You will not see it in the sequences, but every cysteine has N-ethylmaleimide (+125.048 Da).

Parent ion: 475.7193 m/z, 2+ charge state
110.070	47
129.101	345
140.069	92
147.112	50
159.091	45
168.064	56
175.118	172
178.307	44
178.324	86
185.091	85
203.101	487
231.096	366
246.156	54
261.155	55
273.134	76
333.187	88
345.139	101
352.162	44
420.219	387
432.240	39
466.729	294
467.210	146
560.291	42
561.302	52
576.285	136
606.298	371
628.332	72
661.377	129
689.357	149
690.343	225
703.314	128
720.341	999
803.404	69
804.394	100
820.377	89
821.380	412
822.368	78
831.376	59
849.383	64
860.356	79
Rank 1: TENWSSAR
Probability correct: 0.99
Alternative assignments: none
PTMs: none
Precursor mass error: -1.4 ppm
Share of listed intensity explained: 55%
Bonds covered: 7 of 7
Order taken from the database: none
Assignments:
- y1, 175.118
- y2, 246.156
- y3, 333.187
- y4, 420.219
- y5, 606.298
- y6, 720.341
- y7, 849.383
- b2, 231.096
- b3, 345.139
- y6-17, 703.314
- y6-17(2+), 352.162
- y7-18, 831.376
- a2, 203.101
- precursor-17(2+), 467.210
- imm(W), 159.091

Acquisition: The study covers Yarrowia lipolytica and Rhodotorula toruloides. Sample details: strain: IFO0880; material: cells; method: label-free data-dependent acquisition, Orbitrap Fusion Lumos. The digest was prepared with trypsin. Precursors were fragmented using HCD.